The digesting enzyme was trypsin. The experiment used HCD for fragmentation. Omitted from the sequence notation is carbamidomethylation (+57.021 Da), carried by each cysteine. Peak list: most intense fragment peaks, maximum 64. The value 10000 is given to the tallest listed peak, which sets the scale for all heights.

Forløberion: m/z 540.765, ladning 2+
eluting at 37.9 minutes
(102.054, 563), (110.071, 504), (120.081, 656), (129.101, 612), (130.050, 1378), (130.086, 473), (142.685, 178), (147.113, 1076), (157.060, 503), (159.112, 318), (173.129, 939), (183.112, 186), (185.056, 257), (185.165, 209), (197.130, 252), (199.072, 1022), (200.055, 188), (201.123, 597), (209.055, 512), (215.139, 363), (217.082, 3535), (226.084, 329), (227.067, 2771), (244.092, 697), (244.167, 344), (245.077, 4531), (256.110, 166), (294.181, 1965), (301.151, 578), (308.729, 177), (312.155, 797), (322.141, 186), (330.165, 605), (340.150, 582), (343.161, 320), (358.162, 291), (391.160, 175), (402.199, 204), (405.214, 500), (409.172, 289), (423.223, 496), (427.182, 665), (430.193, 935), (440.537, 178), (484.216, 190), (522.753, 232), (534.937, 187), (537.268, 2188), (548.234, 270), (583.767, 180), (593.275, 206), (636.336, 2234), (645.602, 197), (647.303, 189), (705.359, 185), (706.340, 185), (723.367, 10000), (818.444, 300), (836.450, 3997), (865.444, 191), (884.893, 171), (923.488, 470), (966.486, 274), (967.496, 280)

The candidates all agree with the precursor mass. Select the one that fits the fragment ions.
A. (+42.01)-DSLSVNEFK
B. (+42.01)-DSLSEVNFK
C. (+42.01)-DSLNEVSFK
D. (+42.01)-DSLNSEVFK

The peptide is (+42.01)-DSLSVNEFK (A). The matched b and y ions number 10 for A, 8 for B, 7 for C and 7 for D.

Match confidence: 99%
Ions assigned: {"immonium E": 102.05, "immonium F": 120.08, "y(1)-H2O": 129.10, "a(1)": 130.05, "y(1)-NH3": 130.09, "y(1)": 147.11, "internal SL-CO": 173.13, "internal SL-H2O": 183.11, "internal SL": 201.12, "a(2)": 217.08, "internal NE-H2O": 226.08, "b(2)-H2O": 227.07, "internal NE": 244.09, "b(2)": 245.08, "y(2)": 294.18, "internal SVN": 301.15, "a(3)": 330.17, "b(3)-H2O": 340.15, "internal VNE": 343.16, "b(3)": 358.16, "internal NEF": 391.16, "y(3)-H2O": 405.21, "y(3)": 423.22, "b(4)-H2O": 427.18, "internal SVNE": 430.19, "y(4)": 537.27, "y(5)": 636.34, "y(6)-H2O": 705.36, "y(6)-NH3": 706.34, "y(6)": 723.37, "y(7)-H2O": 818.44, "y(7)": 836.45, "y(8)": 923.49}